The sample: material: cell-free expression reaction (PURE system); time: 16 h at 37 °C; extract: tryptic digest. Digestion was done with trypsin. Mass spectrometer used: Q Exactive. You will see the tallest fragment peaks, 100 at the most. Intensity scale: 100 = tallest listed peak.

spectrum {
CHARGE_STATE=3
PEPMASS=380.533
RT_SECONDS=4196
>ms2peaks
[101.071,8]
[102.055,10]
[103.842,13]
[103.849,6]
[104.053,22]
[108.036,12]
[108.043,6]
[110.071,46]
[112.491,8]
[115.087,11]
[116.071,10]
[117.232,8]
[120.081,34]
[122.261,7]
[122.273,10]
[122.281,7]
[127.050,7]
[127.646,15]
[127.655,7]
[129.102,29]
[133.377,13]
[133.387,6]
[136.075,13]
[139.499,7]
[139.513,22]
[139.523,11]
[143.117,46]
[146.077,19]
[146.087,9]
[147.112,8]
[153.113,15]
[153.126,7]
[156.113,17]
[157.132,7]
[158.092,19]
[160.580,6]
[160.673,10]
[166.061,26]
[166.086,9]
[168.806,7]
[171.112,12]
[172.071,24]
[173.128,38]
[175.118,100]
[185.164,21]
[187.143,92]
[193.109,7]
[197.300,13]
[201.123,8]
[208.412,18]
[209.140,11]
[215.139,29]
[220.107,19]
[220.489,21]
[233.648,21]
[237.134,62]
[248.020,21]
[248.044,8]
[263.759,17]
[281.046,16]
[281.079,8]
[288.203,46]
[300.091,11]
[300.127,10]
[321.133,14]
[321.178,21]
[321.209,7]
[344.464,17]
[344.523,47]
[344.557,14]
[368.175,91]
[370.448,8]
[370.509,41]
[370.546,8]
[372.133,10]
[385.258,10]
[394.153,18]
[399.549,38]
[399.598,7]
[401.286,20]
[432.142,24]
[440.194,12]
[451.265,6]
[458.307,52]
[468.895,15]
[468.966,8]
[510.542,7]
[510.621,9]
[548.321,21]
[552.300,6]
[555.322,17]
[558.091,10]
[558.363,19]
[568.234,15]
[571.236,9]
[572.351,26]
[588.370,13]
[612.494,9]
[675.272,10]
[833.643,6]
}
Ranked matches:
1) VHMPCNGILR (0.99)
Theoretical neutral mass: 1138.5740 Da
Explained intensity: 29%
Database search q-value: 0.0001
Explained peaks: Imm-M = 104.053; Imm-H = 110.071; y(1)-NH3 = 158.092; y(1) = 175.118; a(2) = 209.140; b(2) = 237.134; y(2) = 288.203; b(3) = 368.175; int. PCNG = 372.133; y(3) = 401.286; y(4) = 458.307; y(5)-NH3 = 555.322; b(5) = 568.234; y(5) = 572.351